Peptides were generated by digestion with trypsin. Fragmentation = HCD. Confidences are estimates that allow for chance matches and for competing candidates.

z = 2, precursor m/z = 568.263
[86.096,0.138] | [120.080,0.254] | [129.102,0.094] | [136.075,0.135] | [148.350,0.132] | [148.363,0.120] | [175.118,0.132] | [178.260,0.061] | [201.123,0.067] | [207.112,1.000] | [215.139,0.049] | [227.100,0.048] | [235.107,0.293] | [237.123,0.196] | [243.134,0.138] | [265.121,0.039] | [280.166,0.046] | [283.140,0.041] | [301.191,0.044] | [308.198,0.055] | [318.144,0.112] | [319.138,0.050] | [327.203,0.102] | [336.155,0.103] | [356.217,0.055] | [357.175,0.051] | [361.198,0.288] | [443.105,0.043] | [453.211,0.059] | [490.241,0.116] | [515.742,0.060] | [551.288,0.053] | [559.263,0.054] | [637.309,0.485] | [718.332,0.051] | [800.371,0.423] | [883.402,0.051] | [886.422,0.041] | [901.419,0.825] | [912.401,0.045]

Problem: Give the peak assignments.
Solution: 120.08: Imm-F, 136.08: Imm-Y, 175.12: y1+, 207.11: a2+, 235.11: b2+, 318.14: b3-H2O+, 336.16: b3+, 361.20: y2+, 490.24: y3+, 515.74: y7-H2O++, 559.26: parent-H2O++, 637.31: y4+, 800.37: y5+, 883.40: y6-H2O+, 901.42: y6+

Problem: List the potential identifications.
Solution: SFTYFEWR
Confidence: 99%

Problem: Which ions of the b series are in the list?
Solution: b2 and b3.

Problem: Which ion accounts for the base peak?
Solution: You are looking at a2+ at m/z 207.112, which corresponds to the first 2 residues (SF), charge 1+, minus CO.

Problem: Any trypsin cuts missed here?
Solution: Missed sites: 0.

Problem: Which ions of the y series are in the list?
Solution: y1, y2, y3, y4, y5 and y6.